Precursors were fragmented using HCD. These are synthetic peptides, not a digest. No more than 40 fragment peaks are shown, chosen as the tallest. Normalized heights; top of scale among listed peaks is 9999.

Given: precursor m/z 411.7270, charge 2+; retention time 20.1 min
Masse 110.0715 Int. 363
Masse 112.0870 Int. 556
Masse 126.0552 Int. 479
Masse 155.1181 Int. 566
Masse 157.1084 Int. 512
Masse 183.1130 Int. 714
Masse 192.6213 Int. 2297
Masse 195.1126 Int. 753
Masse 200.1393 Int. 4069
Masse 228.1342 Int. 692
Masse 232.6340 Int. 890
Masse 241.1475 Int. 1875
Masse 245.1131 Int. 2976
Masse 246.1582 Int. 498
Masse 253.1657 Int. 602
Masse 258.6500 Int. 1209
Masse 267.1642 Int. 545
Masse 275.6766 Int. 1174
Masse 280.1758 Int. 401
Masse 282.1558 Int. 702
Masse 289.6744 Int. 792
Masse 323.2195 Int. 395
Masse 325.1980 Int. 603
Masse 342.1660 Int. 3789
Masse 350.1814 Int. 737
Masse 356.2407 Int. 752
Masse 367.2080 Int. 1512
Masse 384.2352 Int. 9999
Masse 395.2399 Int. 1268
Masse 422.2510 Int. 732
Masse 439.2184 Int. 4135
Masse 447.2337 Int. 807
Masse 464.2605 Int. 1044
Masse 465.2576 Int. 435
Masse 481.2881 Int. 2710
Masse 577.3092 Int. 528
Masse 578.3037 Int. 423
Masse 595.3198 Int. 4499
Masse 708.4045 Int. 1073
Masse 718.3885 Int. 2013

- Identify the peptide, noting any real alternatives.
  NLRPPPE
Chance of being right: 99%

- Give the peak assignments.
  384.24 → b3
595.32 → y5
439.22 → y4
200.14 → a2
342.17 → y3
245.11 → y2
481.29 → b4
241.15 → b4++
367.21 → b3-NH3
708.40 → y6
464.26 → b4-NH3
232.63 → b4-NH3++
289.67 → b5++
195.11 → internal-PP
356.24 → a3
228.13 → b2
112.09 → Imm-R-NH3
577.31 → y5-H2O

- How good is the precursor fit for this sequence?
  Referenced to the computed m/z of 411.7271, the error is -0.1 ppm.

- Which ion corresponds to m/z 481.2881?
  The annotation at m/z 481.2881 is b4, which stands for the first 4 residues (NLRP), charge 1+.

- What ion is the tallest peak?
  The peak at m/z 384.2352 is b3: the first 3 residues (NLR), charge 1+.